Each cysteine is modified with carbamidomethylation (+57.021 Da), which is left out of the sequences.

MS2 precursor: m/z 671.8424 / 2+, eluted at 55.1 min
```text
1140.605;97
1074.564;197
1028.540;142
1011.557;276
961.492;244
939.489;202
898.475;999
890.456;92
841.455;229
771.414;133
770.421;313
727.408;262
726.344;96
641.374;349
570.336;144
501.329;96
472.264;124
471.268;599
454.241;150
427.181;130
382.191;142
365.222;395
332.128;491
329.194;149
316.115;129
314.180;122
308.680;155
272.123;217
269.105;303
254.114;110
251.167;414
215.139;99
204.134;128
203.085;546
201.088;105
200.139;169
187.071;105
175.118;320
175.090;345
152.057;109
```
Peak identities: a2 at 175.090, y1 at 175.118, int AE at 201.088, b2 at 203.085, int AEA-H2O at 254.114, int AEA at 272.123, b3 at 332.128, y4-NH3 at 454.241, y4 at 471.268, y5 at 570.336, y6 at 641.374, y7 at 770.421, y8 at 841.455, y9 at 898.475, y10 at 1011.557, y11 at 1140.605
Top hit: MAELGAEAVPAQR - 99%
Modifications: none | Calculated monoisotopic mass: 1341.6711 Da | Error: -0.6 ppm | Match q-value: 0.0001 | Protein match: Extra-cytoplasmic Solute Receptor (bug, Q1LS60) | Taxon: Cupriavidus metallidurans | Residues the ladder does not order: M1-A2, P10-Q12

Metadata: The sample is from Cupriavidus metallidurans CH34. Conditions of this sample: medium: Tris-buffered mineral salt medium with sodium gluconate. Proteins were cut into peptides with trypsin. Spectra from Orbitrap Exploris 480, fragmentation method HCD.